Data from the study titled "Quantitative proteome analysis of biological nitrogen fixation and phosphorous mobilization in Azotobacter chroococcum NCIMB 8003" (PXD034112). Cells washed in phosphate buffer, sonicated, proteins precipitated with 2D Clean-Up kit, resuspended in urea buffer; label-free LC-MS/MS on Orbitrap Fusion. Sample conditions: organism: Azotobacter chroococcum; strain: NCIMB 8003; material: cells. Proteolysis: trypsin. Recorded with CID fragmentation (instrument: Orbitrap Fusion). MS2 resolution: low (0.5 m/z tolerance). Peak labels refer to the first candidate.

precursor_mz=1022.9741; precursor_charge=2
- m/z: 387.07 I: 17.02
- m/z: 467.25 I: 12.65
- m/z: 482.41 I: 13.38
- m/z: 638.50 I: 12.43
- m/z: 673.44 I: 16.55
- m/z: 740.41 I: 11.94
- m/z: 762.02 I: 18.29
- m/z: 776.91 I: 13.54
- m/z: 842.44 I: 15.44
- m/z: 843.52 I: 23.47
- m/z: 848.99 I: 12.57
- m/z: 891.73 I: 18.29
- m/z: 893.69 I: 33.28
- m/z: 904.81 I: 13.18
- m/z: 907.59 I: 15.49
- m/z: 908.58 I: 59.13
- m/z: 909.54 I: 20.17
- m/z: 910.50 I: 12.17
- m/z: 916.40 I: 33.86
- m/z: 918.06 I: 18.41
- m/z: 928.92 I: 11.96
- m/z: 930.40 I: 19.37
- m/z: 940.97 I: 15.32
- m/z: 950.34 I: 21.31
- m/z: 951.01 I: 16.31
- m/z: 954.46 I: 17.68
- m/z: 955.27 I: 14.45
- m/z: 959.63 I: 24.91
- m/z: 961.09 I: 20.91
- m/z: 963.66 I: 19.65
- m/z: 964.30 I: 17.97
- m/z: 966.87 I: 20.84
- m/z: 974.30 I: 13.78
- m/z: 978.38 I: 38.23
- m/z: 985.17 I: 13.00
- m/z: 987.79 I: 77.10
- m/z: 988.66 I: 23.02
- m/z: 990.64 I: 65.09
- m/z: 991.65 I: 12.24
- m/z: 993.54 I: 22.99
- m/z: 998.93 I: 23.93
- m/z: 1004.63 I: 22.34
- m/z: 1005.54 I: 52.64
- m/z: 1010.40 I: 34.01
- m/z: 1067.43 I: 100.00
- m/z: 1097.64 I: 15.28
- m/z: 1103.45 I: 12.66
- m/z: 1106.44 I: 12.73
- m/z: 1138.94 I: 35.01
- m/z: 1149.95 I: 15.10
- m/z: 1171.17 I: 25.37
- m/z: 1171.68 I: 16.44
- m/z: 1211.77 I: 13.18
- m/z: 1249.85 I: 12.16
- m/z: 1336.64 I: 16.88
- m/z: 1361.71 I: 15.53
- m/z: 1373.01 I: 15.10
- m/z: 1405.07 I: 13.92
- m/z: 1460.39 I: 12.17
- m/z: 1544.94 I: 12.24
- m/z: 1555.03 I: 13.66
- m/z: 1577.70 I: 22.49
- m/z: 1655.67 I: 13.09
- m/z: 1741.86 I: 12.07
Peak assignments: 467.25 is y(3) +YER, 1010.40 is y(8), 1067.43 is y(9) +G, 987.79 is y(17)++, 673.44 is b(6), 978.38 is b(9) +YAA, 1336.64 is b(13), 1741.86 is b(16) +ELY, 387.07 is a(4)
Match: AVEDEEYAAGPFGELYER, probability 90%
Formula: C91H129N21O33; Monoisotopic mass: 2043.9062 Da; Matched intensity: 23%; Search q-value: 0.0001; Precursor neutral mass: 2043.934 Da; Order not shown by the fragments: V2-E6, Y7-A9, P11-G13, E14-L15, E17-R18